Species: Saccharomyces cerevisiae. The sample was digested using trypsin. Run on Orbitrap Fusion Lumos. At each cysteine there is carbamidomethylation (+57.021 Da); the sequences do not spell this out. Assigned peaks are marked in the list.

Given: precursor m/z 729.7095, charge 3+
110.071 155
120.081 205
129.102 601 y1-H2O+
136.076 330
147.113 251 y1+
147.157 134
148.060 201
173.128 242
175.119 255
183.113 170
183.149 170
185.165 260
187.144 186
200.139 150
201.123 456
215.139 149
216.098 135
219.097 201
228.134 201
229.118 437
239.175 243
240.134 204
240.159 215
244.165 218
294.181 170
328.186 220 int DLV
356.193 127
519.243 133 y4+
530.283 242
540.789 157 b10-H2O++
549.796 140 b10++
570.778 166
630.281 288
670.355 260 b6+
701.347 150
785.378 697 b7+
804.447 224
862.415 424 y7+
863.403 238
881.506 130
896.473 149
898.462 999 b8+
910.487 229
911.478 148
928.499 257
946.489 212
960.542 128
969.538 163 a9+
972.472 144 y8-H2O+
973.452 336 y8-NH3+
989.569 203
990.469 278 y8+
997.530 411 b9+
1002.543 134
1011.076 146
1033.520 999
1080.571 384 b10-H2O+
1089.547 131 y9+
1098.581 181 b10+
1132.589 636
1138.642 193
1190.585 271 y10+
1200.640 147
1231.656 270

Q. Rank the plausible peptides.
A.
  IRGVEDDLVTVQTELNEEK: confident, 99%

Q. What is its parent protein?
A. Structural maintenance of chromosomes protein 2 (SMC2, P38989), residues 863 to 881.

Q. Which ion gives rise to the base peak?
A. m/z 898.462 is labelled b8+, which refers to the first 8 residues (IRGVEDDL), charge 1+.

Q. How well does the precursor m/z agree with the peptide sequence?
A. The m/z should be 729.7095 in theory, so the error is 0.0 ppm.